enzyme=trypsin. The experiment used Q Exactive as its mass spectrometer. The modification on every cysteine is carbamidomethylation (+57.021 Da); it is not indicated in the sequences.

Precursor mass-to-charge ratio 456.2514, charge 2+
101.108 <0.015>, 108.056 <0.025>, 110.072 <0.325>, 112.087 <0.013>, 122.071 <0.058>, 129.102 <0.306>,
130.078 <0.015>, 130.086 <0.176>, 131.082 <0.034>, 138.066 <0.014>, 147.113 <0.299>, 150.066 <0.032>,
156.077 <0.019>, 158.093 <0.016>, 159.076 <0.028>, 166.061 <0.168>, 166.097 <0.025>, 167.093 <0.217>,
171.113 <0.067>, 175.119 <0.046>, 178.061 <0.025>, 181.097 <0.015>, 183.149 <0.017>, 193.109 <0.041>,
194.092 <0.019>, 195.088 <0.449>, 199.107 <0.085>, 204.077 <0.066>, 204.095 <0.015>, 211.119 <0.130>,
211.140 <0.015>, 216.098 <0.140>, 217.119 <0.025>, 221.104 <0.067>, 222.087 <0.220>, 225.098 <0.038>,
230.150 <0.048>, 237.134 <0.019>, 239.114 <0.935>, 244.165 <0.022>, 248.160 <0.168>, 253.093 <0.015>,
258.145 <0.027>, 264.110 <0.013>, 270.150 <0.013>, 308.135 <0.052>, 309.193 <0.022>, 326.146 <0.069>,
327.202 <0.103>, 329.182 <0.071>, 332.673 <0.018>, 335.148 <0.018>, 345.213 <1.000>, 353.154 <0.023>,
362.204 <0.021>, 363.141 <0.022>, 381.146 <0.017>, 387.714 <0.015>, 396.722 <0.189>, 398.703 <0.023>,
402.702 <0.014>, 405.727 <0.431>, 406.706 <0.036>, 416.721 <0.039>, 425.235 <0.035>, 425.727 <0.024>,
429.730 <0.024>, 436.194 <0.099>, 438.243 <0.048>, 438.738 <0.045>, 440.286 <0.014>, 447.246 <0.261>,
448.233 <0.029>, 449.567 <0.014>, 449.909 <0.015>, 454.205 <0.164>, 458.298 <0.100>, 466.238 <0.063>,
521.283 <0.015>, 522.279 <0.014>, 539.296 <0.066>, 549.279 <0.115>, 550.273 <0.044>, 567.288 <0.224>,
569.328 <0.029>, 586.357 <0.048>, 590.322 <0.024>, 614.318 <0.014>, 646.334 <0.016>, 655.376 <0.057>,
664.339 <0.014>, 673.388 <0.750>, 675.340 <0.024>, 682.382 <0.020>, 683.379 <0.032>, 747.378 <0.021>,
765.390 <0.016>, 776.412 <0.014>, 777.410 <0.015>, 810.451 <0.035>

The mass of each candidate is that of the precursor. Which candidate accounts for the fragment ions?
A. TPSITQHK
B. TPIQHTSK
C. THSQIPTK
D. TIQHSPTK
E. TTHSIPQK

C, namely THSQIPTK. Series b and y, matched ions: 5 for A, 5 for B, 15 for C, 9 for D and 4 for E.

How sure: firm
Peak labels: 147.113 -> y1 +K, 248.160 -> y2 +T, 345.213 -> y3 +P, 458.298 -> y4 +I, 586.357 -> y5 +Q, 673.388 -> y6 +S, 810.451 -> y7 +H, 405.727 -> y7²⁺, 239.114 -> b2 +TH, 326.146 -> b3 +S, 454.205 -> b4 +Q, 567.288 -> b5 +I, 664.339 -> b6 +P, 332.673 -> b6²⁺, 765.390 -> b7 +T, 129.102 -> y1-H2O, 130.086 -> y1-NH3, 230.150 -> y2-H2O, 327.202 -> y3-H2O, 440.286 -> y4-H2O, 569.328 -> y5-NH3, 655.376 -> y6-H2O, 396.722 -> y7-H2O²⁺, 221.104 -> b2-H2O, 308.135 -> b3-H2O, 436.194 -> b4-H2O, 549.279 -> b5-H2O, 646.334 -> b6-H2O, 747.378 -> b7-H2O, 211.119 -> a2, 539.296 -> a5, 447.246 -> parent-H2O²⁺, 171.113 -> int. PT-CO, 181.097 -> int. PT-H2O, 199.107 -> int. PT, 216.098 -> int. SQ, 225.098 -> int. HS, 329.182 -> int. SQI, 335.148 -> int. HSQ-H2O, 353.154 -> int. HSQ, 466.238 -> int. HSQI, 101.108 -> imm(K), 110.072 -> imm(H)